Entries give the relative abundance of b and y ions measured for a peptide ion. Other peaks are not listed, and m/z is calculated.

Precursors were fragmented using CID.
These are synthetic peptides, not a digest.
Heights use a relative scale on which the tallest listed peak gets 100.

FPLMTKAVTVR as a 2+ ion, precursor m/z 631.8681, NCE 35
245.128   10 (b2), 358.213   12 (b3), 359.701   2 (b6(2+))
375.235   8 (y3), 387.745   2 (y7(2+)), 453.265   10 (y8(2+))
474.303   12 (y4), 489.253   11 (b4), 509.808   34 (y9(2+))
544.812   1 (b10(2+)), 545.341   43 (y5), 558.334   100 (y10(2+))
590.301   6 (b5), 673.436   30 (y6), 718.396   11 (b6)
774.483   56 (y7), 789.433   4 (b7), 888.501   8 (b8)
905.524   54 (y8), 989.549   2 (b9), 1018.608   31 (y9)
1088.617   6 (b10), 1115.661   3 (y10)

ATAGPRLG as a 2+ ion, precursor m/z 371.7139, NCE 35
173.092   36 (b2), 189.123   4 (y2), 221.642   2 (y4(2+))
244.129   3 (b3), 285.672   23 (y6(2+)), 301.151   18 (b4)
334.198   7 (b7(2+)), 336.195   10 (y7(2+)), 345.224   2 (y3)
398.203   8 (b5), 442.277   40 (y4), 499.299   40 (y5)
554.305   3 (b6), 570.336   100 (y6), 671.383   1 (y7)

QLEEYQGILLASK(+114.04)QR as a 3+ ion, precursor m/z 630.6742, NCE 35
242.150   8 (b2), 273.161   1 (y3(2+)), 303.178   21 (y2)
316.677   10 (y4(2+)), 352.196   29 (y5(2+)), 371.193   7 (b3)
408.738   32 (y6(2+)), 465.280   51 (y7(2+)), 500.235   9 (b4)
521.822   9 (y8(2+)), 545.315   37 (y3), 550.333   91 (y9(2+))
614.362   65 (y10(2+)), 632.347   21 (y4), 663.298   3 (b5)
695.894   96 (y11(2+)), 703.385   83 (y5), 760.415   100 (y12(2+))
791.357   6 (b6), 794.422   4 (b13(2+)), 816.469   55 (y6)
824.936   55 (y13(2+)), 848.378   6 (b7), 858.452   12 (b14(2+))
881.478   6 (y14(2+)), 929.553   19 (y7), 961.463   9 (b8)
1074.547   10 (b9), 1099.658   2 (y9), 1187.631   1 (b10)

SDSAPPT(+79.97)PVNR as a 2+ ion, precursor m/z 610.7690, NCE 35
203.066   2 (b2), 289.162   1 (y2), 290.098   3 (b3)
361.135   6 (b4), 382.179   4 (y6(2+)), 430.705   100 (y7(2+))
458.188   2 (b5), 466.223   5 (y8(2+)), 485.283   8 (y4)
509.740   6 (y9(2+)), 567.253   2 (y10(2+)), 666.297   1 (y5)
763.350   5 (y6), 860.403   48 (y7), 931.440   1 (y8)

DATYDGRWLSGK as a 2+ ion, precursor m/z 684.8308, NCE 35
204.134   5 (y2), 288.119   10 (b3), 291.166   22 (y3)
402.230   13 (y7(2+)), 404.250   6 (y4), 451.182   2 (b4)
459.743   5 (y8(2+)), 541.275   30 (y9(2+)), 566.209   7 (b5)
583.267   10 (b10(2+)), 590.330   9 (y5), 591.799   68 (y10(2+))
623.231   2 (b6), 627.317   100 (y11(2+)), 746.431   3 (y6)
779.332   11 (b7), 803.452   73 (y7), 918.479   47 (y8)
965.411   10 (b8), 1078.495   45 (b9), 1081.542   27 (y9)
1165.527   26 (b10), 1182.590   7 (y10), 1222.549   16 (b11)

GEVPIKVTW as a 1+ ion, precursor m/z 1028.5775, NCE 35
383.193   2 (b4), 496.277   6 (b5), 533.308   15 (y4)
624.372   8 (b6), 723.440   100 (b7), 743.445   57 (y6)
824.488   53 (b8), 842.513   35 (y7)